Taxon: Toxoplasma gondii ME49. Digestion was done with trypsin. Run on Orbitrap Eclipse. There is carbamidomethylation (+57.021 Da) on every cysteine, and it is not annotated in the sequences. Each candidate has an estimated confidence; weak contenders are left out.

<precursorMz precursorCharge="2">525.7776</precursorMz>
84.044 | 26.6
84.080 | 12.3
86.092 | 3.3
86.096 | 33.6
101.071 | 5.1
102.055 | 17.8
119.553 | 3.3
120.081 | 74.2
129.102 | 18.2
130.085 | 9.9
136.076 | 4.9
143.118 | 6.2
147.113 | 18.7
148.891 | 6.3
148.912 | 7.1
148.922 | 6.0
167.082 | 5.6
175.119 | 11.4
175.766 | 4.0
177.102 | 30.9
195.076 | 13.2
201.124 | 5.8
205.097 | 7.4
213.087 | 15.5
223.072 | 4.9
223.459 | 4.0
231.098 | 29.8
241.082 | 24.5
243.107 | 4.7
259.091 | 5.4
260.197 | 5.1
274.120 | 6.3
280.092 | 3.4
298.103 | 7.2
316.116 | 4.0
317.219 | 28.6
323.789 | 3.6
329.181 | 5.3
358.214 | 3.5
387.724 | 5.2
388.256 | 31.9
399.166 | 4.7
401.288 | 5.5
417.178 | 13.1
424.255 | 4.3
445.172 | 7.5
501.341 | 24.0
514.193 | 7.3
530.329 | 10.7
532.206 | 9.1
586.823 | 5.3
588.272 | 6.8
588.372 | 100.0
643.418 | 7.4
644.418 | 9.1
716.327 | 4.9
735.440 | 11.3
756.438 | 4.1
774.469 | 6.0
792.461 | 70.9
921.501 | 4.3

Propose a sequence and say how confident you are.
EEGFSLAGLK
Estimated confidence: firm, 99%

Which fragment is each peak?
84.044: immonium E-H2O
84.080: immonium K-NH3
86.096: immonium L/I
102.055: a1+
120.081: immonium F
129.102: y1-H2O+
130.085: y1-NH3+
147.113: y1+
177.102: int. GF-CO
201.124: int. SL
205.097: int. GF
231.098: a2+
241.082: b2-H2O+
259.091: b2+
260.197: y2+
298.103: b3-H2O+
316.116: b3+
317.219: y3+
329.181: int. SLAG
388.256: y4+
445.172: b4-H2O+
501.341: y5+
532.206: b5-H2O+
588.372: y6+
716.327: b7-H2O+
735.440: y7+
792.461: y8+
921.501: y9+

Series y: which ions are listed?
y1, y2, y3, y4, y5, y6, y7, y8 and y9.